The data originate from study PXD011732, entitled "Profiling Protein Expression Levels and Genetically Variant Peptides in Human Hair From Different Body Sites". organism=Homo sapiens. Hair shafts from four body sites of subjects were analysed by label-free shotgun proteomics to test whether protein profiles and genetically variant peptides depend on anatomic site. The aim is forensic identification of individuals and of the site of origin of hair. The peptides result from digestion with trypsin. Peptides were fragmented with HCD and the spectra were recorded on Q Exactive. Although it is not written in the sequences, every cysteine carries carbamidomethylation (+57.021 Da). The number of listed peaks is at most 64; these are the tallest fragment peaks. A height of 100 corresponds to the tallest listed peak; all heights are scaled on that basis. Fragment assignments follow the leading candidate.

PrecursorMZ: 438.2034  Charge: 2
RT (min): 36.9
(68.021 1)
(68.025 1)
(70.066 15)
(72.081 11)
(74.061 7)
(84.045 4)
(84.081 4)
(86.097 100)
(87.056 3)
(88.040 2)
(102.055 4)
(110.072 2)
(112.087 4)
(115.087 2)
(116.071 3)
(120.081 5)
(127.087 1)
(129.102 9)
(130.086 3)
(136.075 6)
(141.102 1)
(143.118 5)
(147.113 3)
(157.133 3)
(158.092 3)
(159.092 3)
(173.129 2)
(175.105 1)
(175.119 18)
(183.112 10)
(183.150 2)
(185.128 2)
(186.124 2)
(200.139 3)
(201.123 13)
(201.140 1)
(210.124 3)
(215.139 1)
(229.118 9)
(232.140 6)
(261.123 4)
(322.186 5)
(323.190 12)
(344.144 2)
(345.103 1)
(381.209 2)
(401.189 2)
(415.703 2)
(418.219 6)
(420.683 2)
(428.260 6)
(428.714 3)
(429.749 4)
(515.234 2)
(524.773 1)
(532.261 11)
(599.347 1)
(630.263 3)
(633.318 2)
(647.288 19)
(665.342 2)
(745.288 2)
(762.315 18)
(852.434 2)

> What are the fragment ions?
86.097 -> imm L/I, 87.056 -> imm N, 88.040 -> imm D, 112.087 -> imm R-NH3, 158.092 -> y1-NH3, 159.092 -> imm W, 175.119 -> y1, 201.123 -> a2, 229.118 -> b2, 232.140 -> y2, 344.144 -> b3, 345.103 -> internal DN[Deamidated]N, 401.189 -> y3-NH3, 418.219 -> y3, 515.234 -> y4-NH3, 532.261 -> y4, 630.263 -> y5-NH3, 647.288 -> y5, 745.288 -> y6-NH3, 762.315 -> y6

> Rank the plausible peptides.
LDN[Deamidated]NWGR 0.99

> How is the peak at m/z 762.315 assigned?
Ion: y6. m/z: 762.315. Corresponds to the last 6 residues (DNNWGR), charge 1+.